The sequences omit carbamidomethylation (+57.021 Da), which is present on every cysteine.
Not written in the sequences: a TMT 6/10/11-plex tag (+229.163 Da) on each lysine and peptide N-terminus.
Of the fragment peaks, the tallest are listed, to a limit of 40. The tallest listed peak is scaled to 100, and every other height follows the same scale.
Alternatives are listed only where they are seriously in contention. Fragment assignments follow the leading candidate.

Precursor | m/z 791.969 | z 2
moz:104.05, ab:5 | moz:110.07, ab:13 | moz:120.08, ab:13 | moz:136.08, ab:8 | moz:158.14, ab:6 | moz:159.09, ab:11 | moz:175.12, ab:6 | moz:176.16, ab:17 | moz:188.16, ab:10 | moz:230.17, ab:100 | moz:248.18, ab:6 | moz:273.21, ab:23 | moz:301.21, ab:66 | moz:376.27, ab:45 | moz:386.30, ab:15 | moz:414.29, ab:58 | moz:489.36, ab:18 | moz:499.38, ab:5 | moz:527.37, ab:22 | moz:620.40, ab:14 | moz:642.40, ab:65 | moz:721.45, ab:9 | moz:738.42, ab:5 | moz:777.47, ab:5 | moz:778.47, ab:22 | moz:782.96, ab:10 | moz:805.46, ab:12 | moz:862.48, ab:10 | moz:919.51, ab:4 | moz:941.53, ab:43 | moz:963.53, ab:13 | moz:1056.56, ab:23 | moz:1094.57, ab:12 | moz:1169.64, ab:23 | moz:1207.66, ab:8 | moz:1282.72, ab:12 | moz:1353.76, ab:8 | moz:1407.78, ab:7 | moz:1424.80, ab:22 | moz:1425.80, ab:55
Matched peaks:
y1: 376.27
y2: 489.36
y3: 620.40
y4: 721.45
y5: 778.47
y6: 941.53
y7: 1056.56
y8: 1169.64
y9: 1282.72
b1: 301.21
b2: 414.29
b3: 527.37
b4: 642.40
b5: 805.46
b6: 862.48
b7: 963.53
b8: 1094.57
b9: 1207.66
a1: 273.21
a2: 386.30
a3: 499.38
a5: 777.47
p-H2O^2+: 782.96
imm. M: 104.05
imm. Y: 136.08
whole tag: 230.17
Match: AIIDYGTMLK
Confidence: firm
Theoretical neutral mass: 1581.9206 Da | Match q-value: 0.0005 | Residues the ladder does not order: none

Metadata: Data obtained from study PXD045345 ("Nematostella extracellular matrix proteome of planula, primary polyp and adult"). The material is from Nematostella vectensis. Experimental condition: material: decellularized mesoglea (extracellular matrix). Proteins were digested with trypsin. The data come from Q Exactive.